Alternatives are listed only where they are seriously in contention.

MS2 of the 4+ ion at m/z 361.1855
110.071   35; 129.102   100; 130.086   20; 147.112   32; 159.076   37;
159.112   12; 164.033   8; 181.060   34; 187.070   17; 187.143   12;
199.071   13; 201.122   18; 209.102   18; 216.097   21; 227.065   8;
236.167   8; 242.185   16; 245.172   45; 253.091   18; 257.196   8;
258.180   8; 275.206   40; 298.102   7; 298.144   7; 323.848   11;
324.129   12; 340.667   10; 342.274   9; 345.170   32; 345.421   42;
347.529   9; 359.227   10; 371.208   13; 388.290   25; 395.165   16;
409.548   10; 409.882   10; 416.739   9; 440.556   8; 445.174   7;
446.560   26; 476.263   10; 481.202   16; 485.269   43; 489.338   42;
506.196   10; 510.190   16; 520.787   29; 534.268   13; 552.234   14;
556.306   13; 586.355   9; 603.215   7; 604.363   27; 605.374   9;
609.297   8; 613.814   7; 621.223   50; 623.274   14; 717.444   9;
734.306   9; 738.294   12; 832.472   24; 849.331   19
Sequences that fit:
* SQDAAHDLDTLKK | 0.99
Modified residues: none
Calculated monoisotopic mass: 1440.7209 Da
Error: -5.5 ppm
Share of listed intensity explained: 65%
Taxon: Homo sapiens
Stretches of unproven order: S1-Q2
Peaks accounted for: 110.071: H immonium, 129.102: y1-18, 130.086: y1-17, 147.112: y1, 159.076: internal-DA-28, 187.070: internal-DA, 199.071: b2-17, 209.102: internal-AH, 216.097: b2, 236.167: y4-18^2, 242.185: internal-LK, 245.172: y4^2, 253.091: internal-HD, 257.196: y2-18, 258.180: y2-17, 275.206: y2, 323.848: y8^3, 324.129: internal-AHD, 347.529: y9^3, 359.227: y6^2, 371.208: y10^3, 388.290: y3, 395.165: internal-DAAH, 409.548: y11^3, 409.882: y11^3 iso1, 416.739: y7^2, 476.263: y8-18^2, 481.202: internal-HDLD, 485.269: y8^2, 489.338: y4, 520.787: y9^2, 556.306: y10^2, 586.355: y5-18, 604.363: y5, 613.814: y11^2, 717.444: y6, 832.472: y7

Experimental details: Sample source (organism): Homo sapiens. For these spectra the fragmentation method was HCD.